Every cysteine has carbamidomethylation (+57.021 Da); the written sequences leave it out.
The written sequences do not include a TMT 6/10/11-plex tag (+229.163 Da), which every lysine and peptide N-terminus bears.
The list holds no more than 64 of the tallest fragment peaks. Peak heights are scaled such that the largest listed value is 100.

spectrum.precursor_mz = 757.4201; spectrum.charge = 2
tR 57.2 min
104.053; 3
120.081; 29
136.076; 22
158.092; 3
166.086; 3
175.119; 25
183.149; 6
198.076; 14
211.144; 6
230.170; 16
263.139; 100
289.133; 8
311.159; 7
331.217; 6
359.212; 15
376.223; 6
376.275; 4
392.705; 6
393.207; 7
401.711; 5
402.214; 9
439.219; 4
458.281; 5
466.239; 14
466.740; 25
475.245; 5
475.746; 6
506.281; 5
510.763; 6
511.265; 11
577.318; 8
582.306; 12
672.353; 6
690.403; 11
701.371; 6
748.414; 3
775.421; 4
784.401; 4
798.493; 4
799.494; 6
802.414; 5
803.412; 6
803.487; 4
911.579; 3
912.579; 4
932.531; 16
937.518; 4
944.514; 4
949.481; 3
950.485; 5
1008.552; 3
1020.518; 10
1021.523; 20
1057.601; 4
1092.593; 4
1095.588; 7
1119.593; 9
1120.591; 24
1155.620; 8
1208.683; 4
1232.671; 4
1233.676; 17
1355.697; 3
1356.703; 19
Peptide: EFALLEYLMR [99%]
Mods: only the fixed ones | Calculated mass: 1512.8213 Da | Matched intensity: 35% | Backbone bonds with an ion: 9 of 9 | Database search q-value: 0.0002 | Protein match: DNA-binding response regulator (DQK91_11650, A0A6P1ZIN5) | Residues: 155-164 | Precursor neutral mass: 1512.826 Da | Order taken from the database: none
Fragment matches:
  175.119 y1
  582.306 y4
  937.518 y7
  1008.552 y8
  1155.620 y9
  359.212 b1
  506.281 b2
  577.318 b3
  690.403 b4
  803.487 b5
  932.531 b6
  1095.588 b7
  1208.683 b8
  158.092 y1-NH3
  289.133 y2-NH3
  402.214 y3-NH3
  331.217 a1
  748.414 parent-H2O^2+
  104.053 immonium M
  120.081 immonium F
  136.076 immonium Y
  230.170 cleaved tag

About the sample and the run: Sample organism: Oceanidesulfovibrio marinus. The sample: run type: fraction series; strain: CS1; material: cells. Proteins were proteolysed with trypsin. The fragmentation method was HCD, and the measurements were made on Q Exactive Plus.